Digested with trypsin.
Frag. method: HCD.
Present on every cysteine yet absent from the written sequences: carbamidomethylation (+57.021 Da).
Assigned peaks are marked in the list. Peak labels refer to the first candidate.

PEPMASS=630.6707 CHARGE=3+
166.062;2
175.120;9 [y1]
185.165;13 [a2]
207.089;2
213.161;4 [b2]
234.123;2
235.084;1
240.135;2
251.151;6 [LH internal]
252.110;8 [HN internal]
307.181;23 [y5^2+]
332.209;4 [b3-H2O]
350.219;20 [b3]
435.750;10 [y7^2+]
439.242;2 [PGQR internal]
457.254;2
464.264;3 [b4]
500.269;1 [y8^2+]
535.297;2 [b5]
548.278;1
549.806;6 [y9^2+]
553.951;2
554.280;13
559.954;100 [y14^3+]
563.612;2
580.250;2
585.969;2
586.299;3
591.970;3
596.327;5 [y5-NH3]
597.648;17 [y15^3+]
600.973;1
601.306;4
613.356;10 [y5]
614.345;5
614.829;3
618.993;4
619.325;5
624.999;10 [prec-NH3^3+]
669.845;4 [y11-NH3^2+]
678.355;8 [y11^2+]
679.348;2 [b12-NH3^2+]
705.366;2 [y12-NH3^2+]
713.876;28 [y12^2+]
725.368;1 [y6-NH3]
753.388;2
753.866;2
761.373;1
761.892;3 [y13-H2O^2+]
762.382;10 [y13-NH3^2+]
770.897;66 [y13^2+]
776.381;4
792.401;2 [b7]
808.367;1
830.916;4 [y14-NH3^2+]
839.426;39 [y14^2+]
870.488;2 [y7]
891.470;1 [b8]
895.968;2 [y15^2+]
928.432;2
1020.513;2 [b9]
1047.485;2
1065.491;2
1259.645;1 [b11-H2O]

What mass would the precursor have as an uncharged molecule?
1888.990 Da, i.e. (m/z − 1.00728) × 3.

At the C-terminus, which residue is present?
Arginine (R)

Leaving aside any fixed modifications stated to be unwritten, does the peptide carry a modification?
No modifications to list.

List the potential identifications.
VLHNAQEVEKEPGQRR
Chance of being right: 99%